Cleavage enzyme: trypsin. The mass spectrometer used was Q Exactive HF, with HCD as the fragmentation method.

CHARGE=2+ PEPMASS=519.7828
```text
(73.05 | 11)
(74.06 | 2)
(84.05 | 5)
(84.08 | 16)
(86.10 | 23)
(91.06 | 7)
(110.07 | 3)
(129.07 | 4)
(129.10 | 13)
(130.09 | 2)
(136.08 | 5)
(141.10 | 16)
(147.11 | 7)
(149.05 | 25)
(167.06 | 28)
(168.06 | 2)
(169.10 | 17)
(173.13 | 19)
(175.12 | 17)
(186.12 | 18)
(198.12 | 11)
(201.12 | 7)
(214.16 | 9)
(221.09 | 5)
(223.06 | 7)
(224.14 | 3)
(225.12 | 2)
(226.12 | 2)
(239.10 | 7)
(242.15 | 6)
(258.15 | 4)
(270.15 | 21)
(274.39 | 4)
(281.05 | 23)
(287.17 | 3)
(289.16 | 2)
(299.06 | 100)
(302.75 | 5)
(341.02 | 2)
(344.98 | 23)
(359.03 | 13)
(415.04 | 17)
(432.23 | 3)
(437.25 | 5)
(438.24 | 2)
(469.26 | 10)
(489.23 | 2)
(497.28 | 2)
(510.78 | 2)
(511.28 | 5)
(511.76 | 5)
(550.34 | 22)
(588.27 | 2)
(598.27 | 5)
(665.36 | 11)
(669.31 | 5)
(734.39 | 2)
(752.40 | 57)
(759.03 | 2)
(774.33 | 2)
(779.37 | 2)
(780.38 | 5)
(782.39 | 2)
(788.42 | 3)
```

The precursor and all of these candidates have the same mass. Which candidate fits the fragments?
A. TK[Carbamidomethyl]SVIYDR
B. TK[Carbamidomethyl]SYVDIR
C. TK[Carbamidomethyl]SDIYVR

Answer: C (TK[Carbamidomethyl]SDIYVR). Series b and y, matched ions: 5 for A, 5 for B and 8 for C.

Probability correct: 90%
Annotated peaks: {"y1": 175.12, "y3": 437.25, "y4": 550.34, "y5": 665.36, "y6": 752.40, "y7(2+)": 469.26, "b2": 287.17, "b4": 489.23, "y6-H2O": 734.39, "b2-NH3": 270.15, "a1": 74.06, "precursor-H2O(2+)": 510.78, "precursor-NH3(2+)": 511.28, "imm. L/I": 86.10, "imm. Y": 136.08}